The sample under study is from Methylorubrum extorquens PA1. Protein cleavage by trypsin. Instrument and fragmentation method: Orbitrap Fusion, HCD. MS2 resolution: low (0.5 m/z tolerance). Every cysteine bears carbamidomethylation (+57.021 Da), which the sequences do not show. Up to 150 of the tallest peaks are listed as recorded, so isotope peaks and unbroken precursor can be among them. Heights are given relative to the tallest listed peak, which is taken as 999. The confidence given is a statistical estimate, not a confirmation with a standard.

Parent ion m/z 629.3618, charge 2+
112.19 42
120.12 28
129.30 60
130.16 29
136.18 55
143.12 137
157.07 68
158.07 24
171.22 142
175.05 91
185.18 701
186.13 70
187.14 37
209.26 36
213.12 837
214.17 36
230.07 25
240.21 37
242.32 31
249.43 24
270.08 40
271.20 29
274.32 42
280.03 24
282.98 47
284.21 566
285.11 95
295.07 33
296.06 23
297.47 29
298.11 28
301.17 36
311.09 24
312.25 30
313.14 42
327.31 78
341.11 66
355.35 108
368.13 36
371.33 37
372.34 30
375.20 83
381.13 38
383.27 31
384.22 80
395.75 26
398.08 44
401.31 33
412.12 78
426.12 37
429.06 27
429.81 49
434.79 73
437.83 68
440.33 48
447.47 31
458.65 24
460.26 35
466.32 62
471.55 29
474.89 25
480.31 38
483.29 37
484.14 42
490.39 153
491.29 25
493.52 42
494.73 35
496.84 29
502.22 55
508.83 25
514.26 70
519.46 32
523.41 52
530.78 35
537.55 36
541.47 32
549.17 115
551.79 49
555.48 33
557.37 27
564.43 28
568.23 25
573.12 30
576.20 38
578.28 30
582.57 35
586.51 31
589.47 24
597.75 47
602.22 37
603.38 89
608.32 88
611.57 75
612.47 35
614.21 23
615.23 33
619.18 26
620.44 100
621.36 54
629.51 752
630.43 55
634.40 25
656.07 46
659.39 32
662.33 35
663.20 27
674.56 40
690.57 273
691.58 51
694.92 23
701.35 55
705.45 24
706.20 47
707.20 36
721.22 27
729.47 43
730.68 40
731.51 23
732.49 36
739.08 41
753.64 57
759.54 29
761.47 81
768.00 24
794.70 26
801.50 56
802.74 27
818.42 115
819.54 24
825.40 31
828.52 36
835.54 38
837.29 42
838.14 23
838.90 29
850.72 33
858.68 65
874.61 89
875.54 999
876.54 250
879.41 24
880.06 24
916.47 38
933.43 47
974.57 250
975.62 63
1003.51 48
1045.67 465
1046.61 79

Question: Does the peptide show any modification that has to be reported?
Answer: Negative.

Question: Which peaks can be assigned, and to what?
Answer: 875.54 = y8+, 213.12 = b2+, 185.18 = a2+, 284.21 = b3+, 1045.67 = y10+, 690.57 = y6+, 876.54 = y8+ 13C, 974.57 = y9+, 490.39 = y4+, 818.42 = y7+, 355.35 = a4+, 620.44 = p-H2O++, 175.05 = y1+, 603.38 = y5+, 375.20 = y3+, 1046.61 = y10+ 13C, 975.62 = y9+ 13C, 691.58 = y6+ 13C, 440.33 = b5+, 274.32 = y2+, 383.27 = b4+, 491.29 = y4+ 13C, 819.54 = y7+ 13C

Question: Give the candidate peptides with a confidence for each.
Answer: LVAVGQSIDTVR - 99%

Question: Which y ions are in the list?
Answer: y1, y2, y3, y4, y5, y6, y7, y8, y9 and y10.

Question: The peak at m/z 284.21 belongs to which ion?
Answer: m/z 284.21 corresponds to b3+, i.e. the first 3 residues (LVA), charge 1+.

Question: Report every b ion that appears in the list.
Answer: b2, b3, b4 and b5.

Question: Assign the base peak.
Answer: The signal at m/z 875.54 is annotated y8+: the last 8 residues (GQSIDTVR), charge 1+.